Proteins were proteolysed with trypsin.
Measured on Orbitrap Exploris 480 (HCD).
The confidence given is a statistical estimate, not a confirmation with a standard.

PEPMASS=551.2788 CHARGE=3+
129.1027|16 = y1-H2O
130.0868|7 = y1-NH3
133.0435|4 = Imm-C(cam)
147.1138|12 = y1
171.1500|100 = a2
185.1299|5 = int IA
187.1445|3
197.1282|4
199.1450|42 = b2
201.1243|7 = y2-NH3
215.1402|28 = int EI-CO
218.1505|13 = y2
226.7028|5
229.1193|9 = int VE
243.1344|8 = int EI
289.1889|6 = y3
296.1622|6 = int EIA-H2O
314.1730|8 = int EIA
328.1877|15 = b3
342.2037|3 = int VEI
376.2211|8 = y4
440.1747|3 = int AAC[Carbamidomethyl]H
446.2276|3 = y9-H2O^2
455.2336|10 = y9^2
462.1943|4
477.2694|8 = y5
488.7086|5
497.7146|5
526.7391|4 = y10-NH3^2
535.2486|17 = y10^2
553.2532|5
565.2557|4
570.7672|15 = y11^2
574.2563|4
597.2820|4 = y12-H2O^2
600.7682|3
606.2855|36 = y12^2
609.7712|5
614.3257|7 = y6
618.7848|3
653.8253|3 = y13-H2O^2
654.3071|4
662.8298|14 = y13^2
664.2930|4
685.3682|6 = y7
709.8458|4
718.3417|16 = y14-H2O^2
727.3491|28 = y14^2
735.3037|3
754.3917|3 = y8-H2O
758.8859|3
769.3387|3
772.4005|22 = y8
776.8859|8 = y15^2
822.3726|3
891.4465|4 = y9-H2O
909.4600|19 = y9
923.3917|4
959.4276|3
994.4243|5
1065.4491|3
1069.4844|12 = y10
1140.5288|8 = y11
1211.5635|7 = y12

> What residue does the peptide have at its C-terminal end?
It is lysine (K).

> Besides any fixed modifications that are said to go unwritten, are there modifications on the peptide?
Yes - carbamidomethylation on C7.

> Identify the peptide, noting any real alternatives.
{"VVEIAAC[Carbamidomethyl]HSAHTSAAK": "confident, 99%"}

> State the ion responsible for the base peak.
You are looking at a2 at m/z 171.1500, which corresponds to the first 2 residues (VV), charge 1+, minus CO.

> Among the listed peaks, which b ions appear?
b2 and b3.

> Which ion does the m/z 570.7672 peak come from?
The peak at m/z 570.7672 belongs to y11^2, i.e. the last 11 residues (ACHSAHTSAAK), charge 2+.

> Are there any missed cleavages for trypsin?
The peptide contains none.